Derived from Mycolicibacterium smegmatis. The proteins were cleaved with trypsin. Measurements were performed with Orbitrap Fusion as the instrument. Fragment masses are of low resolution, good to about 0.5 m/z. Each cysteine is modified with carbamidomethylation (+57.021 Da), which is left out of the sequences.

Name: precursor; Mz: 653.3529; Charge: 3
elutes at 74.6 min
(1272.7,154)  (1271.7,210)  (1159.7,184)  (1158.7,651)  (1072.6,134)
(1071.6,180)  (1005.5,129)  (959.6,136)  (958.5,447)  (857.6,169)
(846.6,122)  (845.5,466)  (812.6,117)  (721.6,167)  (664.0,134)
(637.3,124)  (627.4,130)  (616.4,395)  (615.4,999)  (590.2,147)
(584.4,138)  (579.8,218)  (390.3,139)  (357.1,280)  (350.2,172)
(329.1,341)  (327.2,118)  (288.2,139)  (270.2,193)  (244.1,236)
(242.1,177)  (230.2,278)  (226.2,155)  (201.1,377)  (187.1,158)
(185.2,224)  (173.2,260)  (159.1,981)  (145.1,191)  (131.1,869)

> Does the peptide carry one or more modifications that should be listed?
None.

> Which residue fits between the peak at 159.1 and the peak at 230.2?
The gap is 71.1, which matches alanine (A), residue mass 71.0.

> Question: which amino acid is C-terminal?
Lysine, written K.

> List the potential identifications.
SAATDAGLISLLDDPKATAK
P(correct): 0.99
Not ruled out: none close

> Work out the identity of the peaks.
615.4 (y(6)), 159.1 (b(2)), 131.1 (a(2)), 1158.7 (y(11)), 845.5 (y(8)), 958.5 (y(9)), 616.4 (y(6) 13C), 201.1 (y(2)-NH3), 230.2 (b(3)), 579.8 (y(11)++), 1271.7 (y(12)), 1159.7 (y(11) 13C), 1071.6 (y(10)), 721.6 (y(14)++), 1272.7 (y(12) 13C), 390.3 (y(4)), 959.6 (y(9) 13C), 1072.6 (y(10) 13C), 627.4 (y(12)-H2O++), 846.6 (y(8) 13C)

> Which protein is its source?
Tryptophan--tRNA ligase (trpS, A0QSZ6), residues 204 to 223.

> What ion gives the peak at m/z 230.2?
The signal at m/z 230.2 is annotated b(3): the first 3 residues (SAA), charge 1+.